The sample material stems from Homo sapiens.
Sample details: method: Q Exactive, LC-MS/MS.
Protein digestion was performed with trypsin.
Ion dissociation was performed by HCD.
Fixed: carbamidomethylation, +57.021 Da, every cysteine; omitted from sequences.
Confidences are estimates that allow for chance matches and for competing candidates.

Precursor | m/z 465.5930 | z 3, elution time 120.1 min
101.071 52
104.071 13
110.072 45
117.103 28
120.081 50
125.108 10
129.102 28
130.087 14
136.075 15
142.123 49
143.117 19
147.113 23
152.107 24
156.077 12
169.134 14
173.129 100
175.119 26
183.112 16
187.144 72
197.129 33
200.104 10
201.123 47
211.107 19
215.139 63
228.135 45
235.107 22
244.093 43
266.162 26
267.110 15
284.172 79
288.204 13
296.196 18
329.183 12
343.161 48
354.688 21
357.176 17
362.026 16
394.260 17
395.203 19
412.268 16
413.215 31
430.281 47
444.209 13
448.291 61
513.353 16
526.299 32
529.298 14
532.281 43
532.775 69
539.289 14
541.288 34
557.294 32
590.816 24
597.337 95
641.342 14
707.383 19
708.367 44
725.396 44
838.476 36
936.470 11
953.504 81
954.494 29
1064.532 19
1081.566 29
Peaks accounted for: {"y1 +K": 147.113, "y2 +H": 284.172, "y3 +E": 413.215, "y4 +L": 526.299, "y5 +A": 597.337, "y6 +Q": 725.396, "y7 +I": 838.476, "y8 +D": 953.504, "y9 +Q": 1081.566, "y9(2+)": 541.288, "y10(2+) +V": 590.816, "y11(2+) +T": 641.342, "b2 +LT": 215.139, "b5 +VQD": 557.294, "y1-H2O": 129.102, "y1-NH3": 130.087, "y2-H2O": 266.162, "y3-H2O": 395.203, "y6-H2O": 707.383, "y6-NH3": 708.367, "y6-NH3(2+)": 354.688, "y8-NH3": 936.470, "y9-NH3": 1064.532, "y9-H2O(2+)": 532.281, "y9-NH3(2+)": 532.775, "b2-H2O": 197.129, "b3-H2O": 296.196, "b5-H2O": 539.289, "a2": 187.144, "a5": 529.298, "internal-TV-CO": 173.129, "internal-TV-H2O": 183.112, "internal-QA": 200.104, "internal-TV": 201.123, "internal-VQ": 228.135, "internal-QD": 244.093, "internal-EH": 267.110, "internal-TVQ": 329.183, "internal-VQD": 343.161, "internal-QDI": 357.176, "internal-TVQD": 444.209, "immonium Q": 101.071, "immonium H": 110.072}
Assignment: LTVQDIQALEHK
Reliability: high, 99%
Elemental formula: C61H103N17O20
Calculated mass: 1393.7565 Da
Explained intensity: 75%
Source protein: Peroxisome assembly protein 12 (PEX12, O00623)
Protein positions: 203-214
Taxon: Homo sapiens
Observed mass: 1393.757 Da